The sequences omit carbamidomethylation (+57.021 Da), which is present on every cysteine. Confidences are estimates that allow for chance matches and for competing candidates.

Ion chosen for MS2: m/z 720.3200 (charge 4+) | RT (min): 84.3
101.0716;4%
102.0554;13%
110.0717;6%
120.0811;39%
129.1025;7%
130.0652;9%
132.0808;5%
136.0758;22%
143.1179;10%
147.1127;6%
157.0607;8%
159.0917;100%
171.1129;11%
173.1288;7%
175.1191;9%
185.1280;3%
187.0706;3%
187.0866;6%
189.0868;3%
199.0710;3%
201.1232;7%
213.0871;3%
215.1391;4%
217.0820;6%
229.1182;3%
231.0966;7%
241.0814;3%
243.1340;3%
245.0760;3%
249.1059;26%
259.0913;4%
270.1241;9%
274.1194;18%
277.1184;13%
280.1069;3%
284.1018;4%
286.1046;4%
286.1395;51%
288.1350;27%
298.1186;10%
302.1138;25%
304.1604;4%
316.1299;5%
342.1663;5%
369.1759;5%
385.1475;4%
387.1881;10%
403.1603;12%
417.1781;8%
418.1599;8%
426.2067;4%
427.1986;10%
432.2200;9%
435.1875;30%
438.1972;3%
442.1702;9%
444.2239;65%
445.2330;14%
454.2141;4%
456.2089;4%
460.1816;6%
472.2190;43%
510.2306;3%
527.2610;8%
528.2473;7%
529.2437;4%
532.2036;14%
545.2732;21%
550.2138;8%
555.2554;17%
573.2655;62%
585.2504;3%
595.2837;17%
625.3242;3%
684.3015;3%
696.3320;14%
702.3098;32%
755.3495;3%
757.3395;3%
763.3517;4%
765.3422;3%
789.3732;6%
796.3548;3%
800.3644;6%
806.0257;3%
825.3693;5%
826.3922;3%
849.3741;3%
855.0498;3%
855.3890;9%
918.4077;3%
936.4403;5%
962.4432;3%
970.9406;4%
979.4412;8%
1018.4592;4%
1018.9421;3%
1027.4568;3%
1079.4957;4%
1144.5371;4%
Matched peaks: 175.1191 y1, 304.1604 y2, 432.2200 y3, 595.2837 y4, 696.3320 y5, 825.3693 y6, 765.3422 y13^2, 979.4412 y17^2, 1079.4957 y19^2, 806.0257 y21^3, 855.0498 y22^3, 316.1299 b2, 1027.4568 b18^2, 970.9406 y17-NH3^2, 298.1186 b2-H2O, 918.4077 b16-NH3^2, 1018.4592 b18-H2O^2, 1018.9421 b18-NH3^2, 102.0554 a1, 288.1350 a2, 101.0716 immonium Q, 110.0717 immonium H, 120.0811 immonium F, 136.0758 immonium Y, 159.0917 immonium W, 855.3890 y22^3 13C
Top candidate: EWFEESLSQVNHHSAASNETYQER 0.90
Chemical formula: C123H176N36O45
Bond coverage: 11 of 23
Source protein: Liprin-beta-2 (PPFIBP2, Q8ND30)
Location: 87-110
Protein's organism: Homo sapiens
Neutral mass: 2877.251 Da

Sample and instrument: Species: Homo sapiens. Sample details: material: formalin-fixed paraffin-embedded tumor tissue; clinical group: diffuse large B-cell lymphoma; mixed: patient tumor and super-SILAC cell line standard; extract: tryptic peptides, strong anion exchange fractionation. The proteins had been digested by trypsin. The experiment used HCD for fragmentation.